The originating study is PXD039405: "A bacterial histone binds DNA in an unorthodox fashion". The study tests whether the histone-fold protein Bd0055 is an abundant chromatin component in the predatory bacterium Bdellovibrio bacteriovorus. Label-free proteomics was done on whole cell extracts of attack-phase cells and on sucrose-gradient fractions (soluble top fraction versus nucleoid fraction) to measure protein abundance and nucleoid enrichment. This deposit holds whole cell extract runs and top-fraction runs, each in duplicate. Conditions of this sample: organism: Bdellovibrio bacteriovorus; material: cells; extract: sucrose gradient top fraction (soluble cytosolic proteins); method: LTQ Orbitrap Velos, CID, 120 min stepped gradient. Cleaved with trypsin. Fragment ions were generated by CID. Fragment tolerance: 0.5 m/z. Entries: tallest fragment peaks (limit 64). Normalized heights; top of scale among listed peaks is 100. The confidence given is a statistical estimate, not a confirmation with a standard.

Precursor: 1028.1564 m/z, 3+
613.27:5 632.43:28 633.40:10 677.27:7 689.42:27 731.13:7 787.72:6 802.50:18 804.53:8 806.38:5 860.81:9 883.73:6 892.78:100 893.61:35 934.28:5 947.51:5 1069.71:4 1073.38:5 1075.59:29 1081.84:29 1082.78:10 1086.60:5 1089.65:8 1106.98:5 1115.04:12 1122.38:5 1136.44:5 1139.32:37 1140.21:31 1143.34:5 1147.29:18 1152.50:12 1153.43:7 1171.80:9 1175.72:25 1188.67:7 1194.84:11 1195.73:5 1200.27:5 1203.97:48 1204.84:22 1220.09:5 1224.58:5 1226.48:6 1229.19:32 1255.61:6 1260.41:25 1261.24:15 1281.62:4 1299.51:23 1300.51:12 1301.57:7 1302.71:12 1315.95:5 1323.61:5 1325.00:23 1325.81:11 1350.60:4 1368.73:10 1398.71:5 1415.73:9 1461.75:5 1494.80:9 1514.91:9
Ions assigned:
- y6, 632.43
- y8, 804.53
- y13, 1323.61
- y14 2+, 731.13
- y15 2+, 787.72
- y17 2+, 892.78
- y20 2+, 1081.84
- y21 2+, 1139.32
- y22 2+, 1203.97
- y23 2+, 1260.41
- y24 2+, 1325.00
- b6, 677.27
- b7, 806.38
- b10, 1152.50
- b11, 1299.51
- y22-H2O 2+, 1194.84
- b11-H2O, 1281.62
- y6 iso1, 633.40
- b10 iso1, 1153.43
- b11 iso1, 1300.51
Peptide matches:
  GVMM(ox)ELEDC(cam)AFPLLHSM(ox)IATGDPAVAFK - tentative, 50%
  GVM(ox)MELEDC(cam)AFPLLHSM(ox)IATGDPAVAFK - tentative, 40%
The site of the modification is ambiguous.